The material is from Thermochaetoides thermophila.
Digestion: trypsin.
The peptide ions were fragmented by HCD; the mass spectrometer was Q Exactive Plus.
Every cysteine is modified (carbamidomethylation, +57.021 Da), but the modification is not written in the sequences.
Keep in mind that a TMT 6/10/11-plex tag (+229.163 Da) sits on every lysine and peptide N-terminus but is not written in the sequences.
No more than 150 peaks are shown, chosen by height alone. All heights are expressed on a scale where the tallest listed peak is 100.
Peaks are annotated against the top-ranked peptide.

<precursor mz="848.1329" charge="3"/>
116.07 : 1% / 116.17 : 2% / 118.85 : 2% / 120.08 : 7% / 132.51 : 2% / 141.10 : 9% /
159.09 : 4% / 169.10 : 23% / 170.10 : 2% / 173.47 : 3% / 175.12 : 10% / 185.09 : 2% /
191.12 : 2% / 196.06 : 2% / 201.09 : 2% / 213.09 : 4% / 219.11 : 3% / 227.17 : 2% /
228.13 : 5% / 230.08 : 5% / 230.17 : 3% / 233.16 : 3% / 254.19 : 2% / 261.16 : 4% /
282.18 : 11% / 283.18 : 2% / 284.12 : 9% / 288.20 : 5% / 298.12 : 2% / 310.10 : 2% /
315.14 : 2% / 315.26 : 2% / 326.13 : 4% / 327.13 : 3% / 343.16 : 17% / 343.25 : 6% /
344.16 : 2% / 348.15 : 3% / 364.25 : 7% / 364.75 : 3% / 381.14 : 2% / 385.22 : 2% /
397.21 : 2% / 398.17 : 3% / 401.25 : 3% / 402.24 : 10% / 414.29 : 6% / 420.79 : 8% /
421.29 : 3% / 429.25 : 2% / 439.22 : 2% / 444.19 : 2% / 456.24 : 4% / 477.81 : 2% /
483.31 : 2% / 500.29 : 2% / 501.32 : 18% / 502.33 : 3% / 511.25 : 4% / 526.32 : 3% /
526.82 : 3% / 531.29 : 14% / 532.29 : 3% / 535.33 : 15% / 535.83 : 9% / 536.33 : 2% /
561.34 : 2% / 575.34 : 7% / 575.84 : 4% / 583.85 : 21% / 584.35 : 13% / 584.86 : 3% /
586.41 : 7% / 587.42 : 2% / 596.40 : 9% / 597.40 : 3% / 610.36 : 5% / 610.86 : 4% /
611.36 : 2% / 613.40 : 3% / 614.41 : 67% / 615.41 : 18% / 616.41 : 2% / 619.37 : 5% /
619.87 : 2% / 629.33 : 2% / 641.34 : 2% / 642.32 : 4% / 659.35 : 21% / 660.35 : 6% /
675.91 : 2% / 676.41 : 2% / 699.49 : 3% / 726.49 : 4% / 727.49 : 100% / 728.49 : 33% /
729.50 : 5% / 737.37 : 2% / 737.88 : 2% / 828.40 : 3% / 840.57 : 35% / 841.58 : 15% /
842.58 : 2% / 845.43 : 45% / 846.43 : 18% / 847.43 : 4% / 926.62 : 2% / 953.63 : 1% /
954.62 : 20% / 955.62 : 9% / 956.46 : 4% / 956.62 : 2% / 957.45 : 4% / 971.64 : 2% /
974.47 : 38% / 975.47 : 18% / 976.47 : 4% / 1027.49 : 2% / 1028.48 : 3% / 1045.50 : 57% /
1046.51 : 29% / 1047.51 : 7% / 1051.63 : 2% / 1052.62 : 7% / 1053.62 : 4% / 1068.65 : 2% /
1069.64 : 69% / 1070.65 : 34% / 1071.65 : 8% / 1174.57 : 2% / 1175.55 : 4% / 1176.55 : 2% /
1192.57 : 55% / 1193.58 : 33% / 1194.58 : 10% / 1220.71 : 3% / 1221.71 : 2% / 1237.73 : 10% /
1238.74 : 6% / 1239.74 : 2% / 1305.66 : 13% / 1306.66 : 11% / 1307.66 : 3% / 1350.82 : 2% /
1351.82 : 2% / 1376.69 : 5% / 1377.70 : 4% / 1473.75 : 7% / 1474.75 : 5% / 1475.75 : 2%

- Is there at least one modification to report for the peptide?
  The answer is no.

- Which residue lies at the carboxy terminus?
  It is arginine (R).

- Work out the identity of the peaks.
  y1 +R 175.12, y2 +L 288.20, y3 +N 402.24, y4 +E 531.29, y5 +Q 659.35, y6 +W 845.43, y7 +E 974.47, y8 +A 1045.50, y9 +F 1192.57, y10 +L 1305.66, y11 +A 1376.69, y12 +P 1473.75, y12++ 737.37, b1 +I 343.25, b2 +A 414.29, b3 +S 501.32, b4 +I 614.41, b5 +I 727.49, b6 +L 840.57, b7 +N 954.62, b8 +D 1069.64, b10 +PA 1237.73, b11 +L 1350.82, y3-NH3 385.22, y5-H2O 641.34, y5-NH3 642.32, y6-NH3 828.40, y7-H2O 956.46, y8-H2O 1027.49, y8-NH3 1028.48, y9-H2O 1174.57, y9-NH3 1175.55, b3-H2O 483.31, b4-H2O 596.40, b8-H2O 1051.63, b8-NH3 1052.62, b10-NH3 1220.71, a1 315.26, a4 586.41, a5 699.49, a7 926.62, int PA-CO 141.10, int PA 169.10, int DP-CO 185.09, int FA-CO 191.12, int AE 201.09, int DP 213.09, int FA 219.11, int II 227.17, int LN 228.13, int ND 230.08, int LF-CO 233.16, int LF 261.16, int PAL 282.18, int DPA 284.12, int WQ 315.14, int NDP 327.13, int LND 343.16, int FAE 348.15, int DPAL 397.21, int NDPA 398.17, int PALF 429.25, int EWQ 444.19, int ILND 456.24, int PALFA 500.29, int PALFAE 629.33, immonium F 120.08, immonium W 159.09, cleaved tag 230.17, int PA iso1 170.10, int PAL iso1 283.18, int LND iso1 344.16, b3 iso1 502.33, y4 iso1 532.29, a4 iso1 587.42, b4-H2O iso1 597.40, b4 iso1 615.41, b4 iso2 616.41, y5 iso1 660.35, b5 iso1 728.49, b5 iso2 729.50, y12++ iso1 737.88, b6 iso1 841.58, b6 iso2 842.58, y6 iso1 846.43, y6 iso2 847.43, b7 iso1 955.62, b7 iso2 956.62, y7-H2O iso1 957.45, y7 iso1 975.47, y7 iso2 976.47, y8 iso1 1046.51, y8 iso2 1047.51, b8-NH3 iso1 1053.62, b8 iso1 1070.65, b8 iso2 1071.65, y9-NH3 iso1 1176.55, y9 iso1 1193.58, y9 iso2 1194.58, b10-NH3 iso1 1221.71, b10 iso1 1238.74, b10 iso2 1239.74, y10 iso1 1306.66, y10 iso2 1307.66, b11 iso1 1351.82, y11 iso1 1377.70, y12 iso1 1474.75, y12 iso2 1475.75

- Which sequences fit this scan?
  IASIILNDPALFAEWQENLR
Posterior probability: 99%

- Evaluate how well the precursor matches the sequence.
  Using the theoretical m/z of 848.1337, one obtains an error of -1.0 ppm.